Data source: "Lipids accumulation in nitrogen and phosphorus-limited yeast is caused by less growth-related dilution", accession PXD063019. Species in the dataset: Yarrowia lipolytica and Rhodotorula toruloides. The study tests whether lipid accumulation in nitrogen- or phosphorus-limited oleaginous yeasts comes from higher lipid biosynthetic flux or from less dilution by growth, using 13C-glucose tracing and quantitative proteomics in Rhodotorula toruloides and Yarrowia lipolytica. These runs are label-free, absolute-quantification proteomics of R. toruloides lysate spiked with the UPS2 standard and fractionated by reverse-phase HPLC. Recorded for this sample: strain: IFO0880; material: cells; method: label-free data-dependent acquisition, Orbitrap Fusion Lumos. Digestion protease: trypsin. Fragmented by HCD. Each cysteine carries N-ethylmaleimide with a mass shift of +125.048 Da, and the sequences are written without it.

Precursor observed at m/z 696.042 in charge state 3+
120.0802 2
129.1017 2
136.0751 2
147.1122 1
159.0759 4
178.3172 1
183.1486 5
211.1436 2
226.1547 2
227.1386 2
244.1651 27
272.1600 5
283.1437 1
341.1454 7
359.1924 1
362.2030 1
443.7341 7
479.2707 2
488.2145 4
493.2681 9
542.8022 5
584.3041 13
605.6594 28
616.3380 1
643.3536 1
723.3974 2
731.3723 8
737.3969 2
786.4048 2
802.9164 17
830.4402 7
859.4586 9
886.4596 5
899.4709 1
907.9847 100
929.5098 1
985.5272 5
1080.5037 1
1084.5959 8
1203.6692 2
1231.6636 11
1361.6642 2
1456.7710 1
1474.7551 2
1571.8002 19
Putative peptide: TGIPIMRPQYVVFPQDPK [secure, 99%]
PTMs: none
Molecular formula: C97H152N24O25S
Theoretical neutral mass: 2085.1081 Da
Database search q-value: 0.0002
Fragment ions: 120.0802 [imm(F)], 129.1017 [y1-H2O], 136.0751 [imm(Y)], 147.1122 [y1], 159.0759 [b2], 183.1486 [int. IP-CO], 211.1436 [int. IP], 226.1547 [y2-H2O], 227.1386 [y2-NH3], 244.1651 [y2], 272.1600 [b3], 341.1454 [int. PQD], 359.1924 [y3], 488.2145 [int. FPQD], 584.3041 [y5], 605.6594 [y15+++], 643.3536 [y16+++], 723.3974 [int. PIMRPQ], 731.3723 [y6], 737.3969 [y12++], 802.9164 [y13++], 830.4402 [y7], 859.4586 [y14++], 899.4709 [y15-NH3++], 907.9847 [y15++], 929.5098 [y8], 1456.7710 [y12-NH3]